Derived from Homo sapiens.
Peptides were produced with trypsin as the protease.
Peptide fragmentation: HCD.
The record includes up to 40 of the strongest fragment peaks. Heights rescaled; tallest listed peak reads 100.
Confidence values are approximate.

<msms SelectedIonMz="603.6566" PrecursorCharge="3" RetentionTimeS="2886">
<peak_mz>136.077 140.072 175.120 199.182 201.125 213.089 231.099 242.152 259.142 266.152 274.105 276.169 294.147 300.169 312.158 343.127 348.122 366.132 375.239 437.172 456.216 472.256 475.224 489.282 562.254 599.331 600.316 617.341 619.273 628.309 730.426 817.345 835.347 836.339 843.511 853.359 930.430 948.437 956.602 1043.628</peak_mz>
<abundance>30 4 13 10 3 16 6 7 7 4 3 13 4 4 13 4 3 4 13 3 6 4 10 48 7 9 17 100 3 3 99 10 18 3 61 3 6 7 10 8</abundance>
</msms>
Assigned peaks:
| m/z | ion |
|---|---|
| 136.077 | imm(Y) |
| 175.120 | y1 |
| 201.125 | internal TV |
| 213.089 | b2-H2O |
| 231.099 | b2 |
| 242.152 | internal IQ |
| 259.142 | y2-NH3 |
| 274.105 | internal SN[Deamidated]A |
| 276.169 | y2 |
| 300.169 | y5-H2O(2+) |
| 312.158 | b3-H2O |
| 348.122 | internal YSN[Deamidated]-H2O |
| 366.132 | internal YSN[Deamidated] |
| 375.239 | y3 |
| 437.172 | internal YSN[Deamidated]A |
| 472.256 | y4-NH3 |
| 475.224 | b4-H2O |
| 489.282 | y4 |
| 562.254 | b5-H2O |
| 599.331 | y5-H2O |
| 600.316 | y5-NH3 |
| 617.341 | y5 |
| 730.426 | y6 |
| 835.347 | b8-H2O |
| 836.339 | b8-NH3 |
| 843.511 | y7 |
| 853.359 | b8 |
| 948.437 | b9-H2O |
| 956.602 | y8 |
| 1043.628 | y9 |
Assignment: ETVYSN[Deamidated]ASLLIQNVTR
Certainty: very strong, 99%
Precursor neutral mass: 1807.948 Da; Order taken from the database: E1-T2, V3-A7